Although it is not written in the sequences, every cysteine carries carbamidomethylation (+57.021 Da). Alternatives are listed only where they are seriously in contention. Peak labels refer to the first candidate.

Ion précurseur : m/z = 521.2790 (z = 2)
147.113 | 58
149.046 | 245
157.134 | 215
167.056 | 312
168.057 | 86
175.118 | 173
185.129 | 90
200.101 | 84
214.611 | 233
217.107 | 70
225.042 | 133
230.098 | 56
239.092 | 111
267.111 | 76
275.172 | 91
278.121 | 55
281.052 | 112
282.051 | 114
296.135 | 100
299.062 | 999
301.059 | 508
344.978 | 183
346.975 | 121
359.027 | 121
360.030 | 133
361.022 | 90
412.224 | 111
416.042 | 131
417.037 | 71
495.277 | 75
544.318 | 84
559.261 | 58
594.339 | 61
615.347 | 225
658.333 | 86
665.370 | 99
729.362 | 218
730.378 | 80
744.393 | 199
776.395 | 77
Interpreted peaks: y7 729.362 | a2 157.134 | y4 412.224 | y7-CH4SO 665.370 | y3 275.172 | b2 185.129 | y6 658.333 | y6-CH4SO 594.339 | y1 147.113 | y5 559.261
Peptide: LAQAVM(+15.99)HGAK (99%)
Modifications: oxidation on M6 | Calculated monoisotopic mass: 1040.5437 Da | Cleavages seen: 7 of 9 | Species: Mycobacterium tuberculosis | Order not shown by the fragments: L1-A2, G8-A9

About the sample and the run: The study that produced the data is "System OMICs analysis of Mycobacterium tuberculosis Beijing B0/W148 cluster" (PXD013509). The sample comes from Mycobacterium tuberculosis. Protein digestion was performed with trypsin. Instrument = Q Exactive.